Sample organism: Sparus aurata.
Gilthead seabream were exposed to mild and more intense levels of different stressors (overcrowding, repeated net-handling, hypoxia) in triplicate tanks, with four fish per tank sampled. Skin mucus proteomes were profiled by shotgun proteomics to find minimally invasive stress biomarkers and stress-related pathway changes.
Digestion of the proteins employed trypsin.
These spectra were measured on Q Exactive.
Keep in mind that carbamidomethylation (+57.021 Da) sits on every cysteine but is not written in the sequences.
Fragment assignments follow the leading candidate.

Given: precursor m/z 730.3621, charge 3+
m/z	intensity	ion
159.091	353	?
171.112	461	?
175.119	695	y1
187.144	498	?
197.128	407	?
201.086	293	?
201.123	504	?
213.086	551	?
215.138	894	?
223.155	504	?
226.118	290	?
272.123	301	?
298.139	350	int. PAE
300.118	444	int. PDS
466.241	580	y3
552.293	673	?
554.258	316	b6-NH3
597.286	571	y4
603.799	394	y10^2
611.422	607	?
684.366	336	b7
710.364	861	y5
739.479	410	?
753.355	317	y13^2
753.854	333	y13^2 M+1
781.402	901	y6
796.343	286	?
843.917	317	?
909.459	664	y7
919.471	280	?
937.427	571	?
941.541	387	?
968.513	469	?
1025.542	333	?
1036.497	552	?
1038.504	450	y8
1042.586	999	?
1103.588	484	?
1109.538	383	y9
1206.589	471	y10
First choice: SQGNALIPDSPAEQALMYQR [0.99]
Chemical formula: C93H149N27O32S | Calculated mass: 2188.0583 Da | Mass error: +2.8 ppm | Bonds covered: 10 of 19 | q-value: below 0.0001 | Source protein: Glutathione S-transferase rho (LOC115578778, A0A671U177) | Protein positions: 83-102 | Neutral mass: 2188.064 Da